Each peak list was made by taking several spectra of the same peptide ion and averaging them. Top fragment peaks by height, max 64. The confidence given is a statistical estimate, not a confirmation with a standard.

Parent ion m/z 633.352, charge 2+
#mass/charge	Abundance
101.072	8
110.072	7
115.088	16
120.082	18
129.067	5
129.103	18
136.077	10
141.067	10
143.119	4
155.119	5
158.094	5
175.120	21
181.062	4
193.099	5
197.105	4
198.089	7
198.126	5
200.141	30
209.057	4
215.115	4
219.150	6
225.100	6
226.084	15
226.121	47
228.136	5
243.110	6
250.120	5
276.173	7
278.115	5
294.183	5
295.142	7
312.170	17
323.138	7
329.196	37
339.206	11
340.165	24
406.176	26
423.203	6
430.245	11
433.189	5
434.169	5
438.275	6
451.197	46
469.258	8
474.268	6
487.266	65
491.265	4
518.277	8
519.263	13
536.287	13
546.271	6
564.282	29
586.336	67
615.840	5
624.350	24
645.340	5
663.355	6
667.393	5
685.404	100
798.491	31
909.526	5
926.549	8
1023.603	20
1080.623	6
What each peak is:
y1 175.120
y3 329.196
y4 430.245
y5 487.266
y6 586.336
y7 685.404
y8 798.491
y9 926.549
y10 1023.603
y11 1080.623
b2 243.110
b3 340.165
y5-H2O 469.258
y7-H2O 667.393
y9-NH3 909.526
b2-H2O 225.100
b2-NH3 226.084
b3-NH3 323.138
b4-NH3 451.197
b5-NH3 564.282
b6-NH3 663.355
a1 158.094
a2 215.115
a3 312.170
precursor-H2O^2 624.350
internal PQ-CO 198.126
internal PQ 226.121
internal PQI 339.206
internal PQIV 438.275
immonium Q 101.072
Candidate: [Carbamidomethyl]-QGPQIVVGTPGR - secure
Modifications: carbamidomethylation on the N-terminus; Formula: C54H92N18O17; Calculated mass: 1264.6888 Da; Share of listed intensity explained: 69%; Bond coverage: 10 of 11; Source protein: ATP-dependent RNA helicase DeaD (deaD, P0A9P6); Protein positions: 124-135; Species: Escherichia coli; Order not shown by the fragments: P10-G11

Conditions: Organism: Escherichia coli. The technique used to fragment the peptides was HCD.